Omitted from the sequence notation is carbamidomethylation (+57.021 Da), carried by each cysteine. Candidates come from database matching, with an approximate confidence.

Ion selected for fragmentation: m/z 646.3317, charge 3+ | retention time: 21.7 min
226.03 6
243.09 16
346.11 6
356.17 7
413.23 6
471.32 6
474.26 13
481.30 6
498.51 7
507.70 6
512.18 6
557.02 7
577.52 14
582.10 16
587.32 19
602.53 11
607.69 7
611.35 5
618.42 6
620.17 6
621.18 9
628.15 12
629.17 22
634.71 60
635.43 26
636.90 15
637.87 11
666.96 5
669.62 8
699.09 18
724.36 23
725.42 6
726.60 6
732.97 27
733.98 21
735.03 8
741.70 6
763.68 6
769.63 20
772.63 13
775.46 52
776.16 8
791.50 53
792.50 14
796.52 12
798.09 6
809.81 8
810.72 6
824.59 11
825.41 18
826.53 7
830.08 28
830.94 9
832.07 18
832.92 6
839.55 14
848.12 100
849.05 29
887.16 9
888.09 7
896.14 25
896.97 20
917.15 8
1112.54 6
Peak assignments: 226.03 -> b2-17, 243.09 -> b2, 346.11 -> y3, 356.17 -> b3, 413.23 -> y7^2, 471.32 -> b4, 474.26 -> y4, 557.02 -> b10^2, 587.32 -> y5, 629.17 -> a6, 666.96 -> b12-18^2, 669.62 -> y12^2, 724.36 -> y6, 725.42 -> y6 13C, 791.50 -> y14^2, 796.52 -> b14^2, 825.41 -> y7, 826.53 -> y7 13C, 832.07 -> b15^2, 848.12 -> y15^2, 887.16 -> b16-18^2, 896.14 -> b16^2, 1112.54 -> b10
Peptide: NQLDEGREAVTHLQAQK 0.99
Molecular formula: C80H133N27O29
Monoisotopic mass: 1935.9763 Da
Mass error: -1.5 ppm
Explained intensity: 41%
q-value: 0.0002
Protein's organism: Rattus norvegicus

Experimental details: The specimen is from Rattus norvegicus. Retina proteins trypsin-digested, C18 cleanup; nanoLC (bioZen Peptide XB-C18, 15 cm, 100 min gradient) on LTQ Orbitrap Velos Pro, data-dependent acquisition, Orbitrap MS1 at 60,000, ion-trap CID MS/MS; label-free spectral counting. Sample conditions: strain: Brown Norway; material: retina. The digesting enzyme was trypsin. Mass spectrometer used: LTQ Orbitrap Velos. Fragment m/z values are accurate only to about 0.5.